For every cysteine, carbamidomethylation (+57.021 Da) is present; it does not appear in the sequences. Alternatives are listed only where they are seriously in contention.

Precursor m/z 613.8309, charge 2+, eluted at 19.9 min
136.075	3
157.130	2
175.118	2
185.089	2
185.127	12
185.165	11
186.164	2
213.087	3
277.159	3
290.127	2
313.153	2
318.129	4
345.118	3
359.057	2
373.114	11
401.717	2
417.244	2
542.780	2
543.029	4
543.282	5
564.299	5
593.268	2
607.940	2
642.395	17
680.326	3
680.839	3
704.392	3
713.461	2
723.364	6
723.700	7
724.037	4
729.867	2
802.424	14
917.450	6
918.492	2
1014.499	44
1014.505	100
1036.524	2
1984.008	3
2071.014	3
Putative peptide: VLPDCPISGLR
Confidence: very high, 99%
Elemental formula: C53H91N15O16S
Monoisotopic mass: 1225.6489 Da
Precursor mass error: -1.3 ppm
Cleavages seen: 6 of 10
Stretches of unproven order: P6-L10
Ion assignments:
175.118 → y1
185.165 → a2
213.087 → int(PD)
401.717 → y7^2
564.299 → y10^2
642.395 → y6
802.424 → y7
917.450 → y8
1014.505 → y9

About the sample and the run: Schwanniomyces etchellsii was grown in freshwater-based (YPD) or seawater-based (SW-YPD) medium and sampled at different growth stages. Proteomes were compared to find molecular features behind its halotolerance. Recorded for this sample: organism: Schwanniomyces etchellsii; strain: CECT 11406; material: yeast cells. Digestion was done with trypsin. The measurements were made on TripleTOF 6600+.